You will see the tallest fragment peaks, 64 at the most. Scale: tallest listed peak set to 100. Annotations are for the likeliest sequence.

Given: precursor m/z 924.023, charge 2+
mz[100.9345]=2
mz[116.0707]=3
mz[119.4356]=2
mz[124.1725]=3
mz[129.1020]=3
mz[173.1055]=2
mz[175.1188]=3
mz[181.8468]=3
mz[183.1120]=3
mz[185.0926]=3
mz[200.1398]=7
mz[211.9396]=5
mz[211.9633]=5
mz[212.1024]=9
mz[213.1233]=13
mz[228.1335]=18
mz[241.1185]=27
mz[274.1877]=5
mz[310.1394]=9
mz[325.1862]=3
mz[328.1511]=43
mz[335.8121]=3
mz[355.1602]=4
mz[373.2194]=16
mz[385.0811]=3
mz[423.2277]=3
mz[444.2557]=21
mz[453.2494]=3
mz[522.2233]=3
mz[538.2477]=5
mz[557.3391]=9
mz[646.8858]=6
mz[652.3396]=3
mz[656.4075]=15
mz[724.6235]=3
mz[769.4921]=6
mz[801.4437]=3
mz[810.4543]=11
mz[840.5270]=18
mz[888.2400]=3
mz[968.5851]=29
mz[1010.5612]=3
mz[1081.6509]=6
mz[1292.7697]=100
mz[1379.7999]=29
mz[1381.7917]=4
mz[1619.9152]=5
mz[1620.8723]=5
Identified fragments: 175.1188 = y1, 274.1877 = y2, 557.3391 = b5, 656.4075 = b6, 801.4437 = y16-NH3++
Suggested sequence: DLSKIVVAKGPGSYTGVR 60% / another sequence or form 40%
Neutral mass: 1846.031 Da

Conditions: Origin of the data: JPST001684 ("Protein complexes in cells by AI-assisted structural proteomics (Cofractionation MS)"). Sample origin: Bacillus subtilis subsp. subtilis str. 168. The study maps protein–protein interactions in Bacillus subtilis by combining in-cell crosslinking MS, co-fractionation MS and AlphaFold-Multimer structure prediction. In this co-fractionation dataset, lysates of cells crosslinked in vivo with DSSO and of untreated cells (three replicates each) were separated by size exclusion chromatography and fractions analysed by label-free LC-MS/MS to compare co-elution profiles. Conditions of this sample: strain: 168. Proteolysis: trypsin. Run on Q Exactive.